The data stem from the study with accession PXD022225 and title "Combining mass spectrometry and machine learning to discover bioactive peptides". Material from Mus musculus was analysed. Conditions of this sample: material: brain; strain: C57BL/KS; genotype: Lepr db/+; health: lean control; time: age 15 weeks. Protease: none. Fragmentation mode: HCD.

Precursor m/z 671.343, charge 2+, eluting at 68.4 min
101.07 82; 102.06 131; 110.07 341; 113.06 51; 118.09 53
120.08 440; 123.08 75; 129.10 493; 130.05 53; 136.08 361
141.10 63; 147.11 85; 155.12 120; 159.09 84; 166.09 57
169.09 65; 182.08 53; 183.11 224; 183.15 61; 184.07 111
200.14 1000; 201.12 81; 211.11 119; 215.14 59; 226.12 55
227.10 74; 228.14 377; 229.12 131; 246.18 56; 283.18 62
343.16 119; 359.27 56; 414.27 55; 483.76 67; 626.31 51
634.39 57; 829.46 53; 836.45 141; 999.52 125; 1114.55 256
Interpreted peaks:
y1 +K: 147.11
y2 +V: 246.18
y3 +I: 359.27
y5 +FQ: 634.39
y7 +SD: 836.45
y8 +Y: 999.52
y9 +D: 1114.55
b2 +NL: 228.14
b3 +D: 343.16
y1-H2O: 129.10
b2-NH3: 211.11
a2: 200.14
internal LD-CO: 201.12
internal LD: 229.12
Q immonium: 101.07
F immonium: 120.08
Y immonium: 136.08
What it could be:
1. NLDYSDFQIVK [99%]
Modifications: none
Backbone bonds with an ion: 7 of 10
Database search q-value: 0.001
Source protein: Acylphosphatase-1 (Acyp1, P56376)
Species: Mus musculus
Measured neutral mass: 1340.671 Da